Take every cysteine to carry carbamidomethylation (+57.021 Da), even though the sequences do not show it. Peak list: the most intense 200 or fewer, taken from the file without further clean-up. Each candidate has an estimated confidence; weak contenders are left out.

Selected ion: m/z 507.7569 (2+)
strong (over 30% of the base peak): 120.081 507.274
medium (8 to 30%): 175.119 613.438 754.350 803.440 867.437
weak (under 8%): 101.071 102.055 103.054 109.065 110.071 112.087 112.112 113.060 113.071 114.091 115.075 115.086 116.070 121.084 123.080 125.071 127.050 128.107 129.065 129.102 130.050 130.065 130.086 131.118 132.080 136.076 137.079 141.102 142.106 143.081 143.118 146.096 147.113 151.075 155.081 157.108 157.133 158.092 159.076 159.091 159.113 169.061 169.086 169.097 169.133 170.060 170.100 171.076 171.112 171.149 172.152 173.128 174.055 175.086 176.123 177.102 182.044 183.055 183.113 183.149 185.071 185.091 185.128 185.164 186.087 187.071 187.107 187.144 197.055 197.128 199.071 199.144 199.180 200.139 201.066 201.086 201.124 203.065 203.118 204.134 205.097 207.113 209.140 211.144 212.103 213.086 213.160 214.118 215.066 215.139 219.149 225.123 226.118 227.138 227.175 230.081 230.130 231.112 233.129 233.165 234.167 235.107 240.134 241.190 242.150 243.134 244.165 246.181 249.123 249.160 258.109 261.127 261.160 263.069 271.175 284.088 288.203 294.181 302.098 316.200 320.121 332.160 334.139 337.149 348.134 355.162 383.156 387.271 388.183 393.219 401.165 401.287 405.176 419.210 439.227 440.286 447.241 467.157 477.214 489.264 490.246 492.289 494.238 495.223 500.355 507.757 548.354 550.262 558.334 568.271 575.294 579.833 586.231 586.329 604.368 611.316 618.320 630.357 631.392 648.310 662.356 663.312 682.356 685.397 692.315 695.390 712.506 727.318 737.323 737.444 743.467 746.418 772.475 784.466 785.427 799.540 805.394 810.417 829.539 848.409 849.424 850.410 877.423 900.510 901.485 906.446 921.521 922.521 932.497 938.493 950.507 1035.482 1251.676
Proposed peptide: FGDM(ox)FLLR [confident, 99%]
Modified residues: oxidation on M4 | Mass error: -1.2 ppm | Share of listed intensity explained: 35%
Fragment ions: 175.119 y1 | 288.203 y2 | 401.287 y3 | 548.354 y4 | 695.390 y5 | 810.417 y6 | 867.437 y7 | 205.097 b2 | 320.121 b3 | 467.157 b4 | 727.318 b6 | 157.108 y1-H2O | 158.092 y1-NH3 | 271.175 y2-NH3 | 631.392 y5-CH4SO | 746.418 y6-CH4SO | 803.440 y7-CH4SO | 849.424 y7-H2O | 850.410 y7-NH3 | 663.312 b6-CH4SO | 177.102 a2 | 507.757 precursor^2+ | 199.180 LL-CO internal | 227.175 LL internal | 233.165 FL-CO internal | 261.160 FL internal | 263.069 DM(ox) internal | 112.087 Imm-R-NH3 | 120.081 Imm-F | 121.084 Imm-F M+1 | 176.123 y1 M+1 | 234.167 FL-CO internal M+1

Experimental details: The sample under study is from Nicotiana benthamiana. Sample details: material: leaf nuclear fractions and isolated Cajal bodies; extract: fluorescence-activated sorted nuclei and particles, crosslink reversed; method: label-free, Orbitrap Exploris 480, top20 HCD; pooled peak list. Peptides were generated by digestion with trypsin. Fragment peaks have been charge-reduced to 1+ wherever their charge could be determined.